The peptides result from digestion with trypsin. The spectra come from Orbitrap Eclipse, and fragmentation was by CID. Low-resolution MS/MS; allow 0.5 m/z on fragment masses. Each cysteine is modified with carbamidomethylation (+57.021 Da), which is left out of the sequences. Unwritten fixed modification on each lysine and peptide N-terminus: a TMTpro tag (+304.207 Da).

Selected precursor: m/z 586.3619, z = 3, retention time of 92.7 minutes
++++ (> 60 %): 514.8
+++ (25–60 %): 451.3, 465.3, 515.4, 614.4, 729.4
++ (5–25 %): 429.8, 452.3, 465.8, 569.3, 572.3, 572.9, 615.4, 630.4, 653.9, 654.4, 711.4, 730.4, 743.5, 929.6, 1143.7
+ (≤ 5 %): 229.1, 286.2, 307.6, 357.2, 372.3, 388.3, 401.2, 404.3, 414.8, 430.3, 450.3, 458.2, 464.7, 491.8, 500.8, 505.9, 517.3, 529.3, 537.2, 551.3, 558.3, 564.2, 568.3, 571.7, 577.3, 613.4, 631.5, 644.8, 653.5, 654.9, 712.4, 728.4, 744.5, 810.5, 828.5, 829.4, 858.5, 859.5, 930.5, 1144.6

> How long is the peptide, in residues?
A total of 10 residues.

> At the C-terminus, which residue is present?
Lysine, K.

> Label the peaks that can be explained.
451.3 = y1 +K, 614.4 = y2 +Y, 307.6 = y2^2+, 729.4 = y3 +D, 828.5 = y4 +V, 414.8 = y4^2+, 450.3 = y5^2+ +A, 517.3 = b2 +VI, 630.4 = b3 +I, 743.5 = b4 +L, 858.5 = b5 +D, 429.8 = b5^2+, 929.6 = b6 +A, 465.3 = b6^2+, 514.8 = b7^2+ +V, 1143.7 = b8 +D, 572.3 = b8^2+, 653.9 = b9^2+ +Y, 711.4 = y3-H2O, 505.9 = b7-H2O^2+, 452.3 = y1 13C, 615.4 = y2 13C, 631.5 = b3 13C, 712.4 = y3-H2O 13C, 730.4 = y3 13C, 744.5 = b4 13C, 829.4 = y4 13C, 859.5 = b5 13C, 930.5 = b6 13C, 1144.6 = b8 13C

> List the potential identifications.
VIILDAVDYK
Probability: 0.99
Lower-ranked matches: none

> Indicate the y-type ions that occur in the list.
y1, y2, y3, y4 and y5.

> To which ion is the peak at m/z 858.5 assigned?
What appears at m/z 858.5 is b5, namely the first 5 residues (VIILD), charge 1+.